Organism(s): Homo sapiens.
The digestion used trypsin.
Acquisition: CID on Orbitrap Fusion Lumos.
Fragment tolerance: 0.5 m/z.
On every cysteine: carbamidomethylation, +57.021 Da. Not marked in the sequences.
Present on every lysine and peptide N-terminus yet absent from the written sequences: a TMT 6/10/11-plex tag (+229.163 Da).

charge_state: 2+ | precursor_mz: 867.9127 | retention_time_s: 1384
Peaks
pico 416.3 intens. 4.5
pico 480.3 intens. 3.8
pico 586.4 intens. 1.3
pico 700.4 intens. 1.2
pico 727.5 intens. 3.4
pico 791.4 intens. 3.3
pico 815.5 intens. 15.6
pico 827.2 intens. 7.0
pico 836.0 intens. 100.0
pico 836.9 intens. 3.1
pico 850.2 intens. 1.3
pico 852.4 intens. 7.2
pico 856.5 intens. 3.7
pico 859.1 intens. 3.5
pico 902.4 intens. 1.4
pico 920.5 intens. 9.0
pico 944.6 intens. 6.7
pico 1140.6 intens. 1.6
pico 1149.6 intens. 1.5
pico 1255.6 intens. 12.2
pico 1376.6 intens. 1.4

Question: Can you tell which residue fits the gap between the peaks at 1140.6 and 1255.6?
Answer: Gap of 115.0 observed, consistent with residue mass 115.0 for aspartate (D).

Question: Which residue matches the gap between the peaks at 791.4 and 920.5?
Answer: Gap 129.1: glutamate (E), residue mass 129.0.

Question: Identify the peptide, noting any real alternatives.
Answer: ENINDEPVDM(ox)SAR
How sure: secure, 99%
Also possible: none

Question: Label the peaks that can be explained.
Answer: {"y_4": 480.3, "b_3": 586.4, "b_4": 700.4, "y_7": 791.4, "b_5": 815.5, "precursor-H2O(2+)": 859.1, "y_8-H2O": 902.4, "y_8": 920.5, "b_6": 944.6, "b_8": 1140.6, "y_10": 1149.6, "b_9": 1255.6, "y_12": 1376.6}

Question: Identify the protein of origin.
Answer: Transcriptional repressor p66-beta (GATAD2B, Q8WXI9), residues 98 to 110.

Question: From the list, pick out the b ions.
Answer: b3, b4, b5, b6, b8 and b9.

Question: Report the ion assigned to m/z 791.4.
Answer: At m/z 791.4 the ion is y_7, which denotes the last 7 residues (PVDMSAR), charge 1+.

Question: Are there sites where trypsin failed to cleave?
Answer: Missed cleavages: none.